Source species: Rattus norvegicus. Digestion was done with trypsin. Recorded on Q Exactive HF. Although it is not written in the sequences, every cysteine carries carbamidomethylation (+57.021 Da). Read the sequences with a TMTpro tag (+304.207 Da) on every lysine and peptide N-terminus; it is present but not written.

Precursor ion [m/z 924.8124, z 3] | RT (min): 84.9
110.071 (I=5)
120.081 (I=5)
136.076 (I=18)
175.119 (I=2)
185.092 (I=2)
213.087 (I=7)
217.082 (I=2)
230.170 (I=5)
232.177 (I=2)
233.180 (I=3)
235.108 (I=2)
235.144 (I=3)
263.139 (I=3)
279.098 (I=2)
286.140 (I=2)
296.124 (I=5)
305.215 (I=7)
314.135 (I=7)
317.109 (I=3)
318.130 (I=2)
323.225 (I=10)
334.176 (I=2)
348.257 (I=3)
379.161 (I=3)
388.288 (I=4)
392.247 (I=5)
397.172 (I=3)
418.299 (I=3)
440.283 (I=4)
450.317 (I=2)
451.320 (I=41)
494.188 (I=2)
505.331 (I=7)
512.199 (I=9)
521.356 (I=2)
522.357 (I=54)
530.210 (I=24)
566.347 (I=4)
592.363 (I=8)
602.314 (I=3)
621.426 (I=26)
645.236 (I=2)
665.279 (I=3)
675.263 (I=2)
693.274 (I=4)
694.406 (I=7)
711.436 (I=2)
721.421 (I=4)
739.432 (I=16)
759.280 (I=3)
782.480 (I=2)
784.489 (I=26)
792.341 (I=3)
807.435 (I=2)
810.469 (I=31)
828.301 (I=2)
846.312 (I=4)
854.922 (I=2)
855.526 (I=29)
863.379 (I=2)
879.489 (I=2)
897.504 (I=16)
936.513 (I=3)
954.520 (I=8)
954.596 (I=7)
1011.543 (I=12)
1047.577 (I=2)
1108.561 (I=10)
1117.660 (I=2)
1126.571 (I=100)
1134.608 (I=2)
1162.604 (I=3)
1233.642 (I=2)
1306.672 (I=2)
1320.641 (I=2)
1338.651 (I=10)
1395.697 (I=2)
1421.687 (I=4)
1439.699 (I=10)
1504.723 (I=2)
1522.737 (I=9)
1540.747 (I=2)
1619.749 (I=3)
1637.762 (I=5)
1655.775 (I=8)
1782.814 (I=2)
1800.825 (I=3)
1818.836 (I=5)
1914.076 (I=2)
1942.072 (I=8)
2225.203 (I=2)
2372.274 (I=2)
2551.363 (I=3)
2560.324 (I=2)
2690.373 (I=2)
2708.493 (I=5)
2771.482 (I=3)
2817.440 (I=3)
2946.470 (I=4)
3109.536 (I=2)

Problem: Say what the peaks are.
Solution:
y1	451.320
y2	522.357
y3	621.426
y4	784.489
y5	855.526
y6	954.596
y7	1117.660
b1	392.247
b2	505.331
b3	592.363
b4	739.432
b5	810.469
b6	897.504
b7	954.520
b8	1011.543
b9	1126.571
b11	1338.651
b12	1439.699
b13	1540.747
b14	1655.775
b15	1818.836
b4-H2O	721.421
b6-H2O	879.489
b7-H2O	936.513
b9-H2O	1108.561
b11-H2O	1320.641
b12-H2O	1421.687
b13-H2O	1522.737
b14-H2O	1637.762
b15-H2O	1800.825
a4	711.436
int(DP-CO)	185.092
int(DP)	213.087
int(DT)	217.082
int(SF)	235.108
int(YV-CO)	235.144
int(YV)	263.139
int(DY)	279.098
int(PDT-H2O)	296.124
int(PDT)	314.135
int(SGGD)	317.109
int(DTT)	318.130
int(YVA)	334.176
int(PDTTD)	530.210
int(PDTTDY)	693.274
imm F	120.081
imm Y	136.076
tag ion	305.215

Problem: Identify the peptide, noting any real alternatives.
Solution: SISFASGGDPDTTDYVAYVAK 99%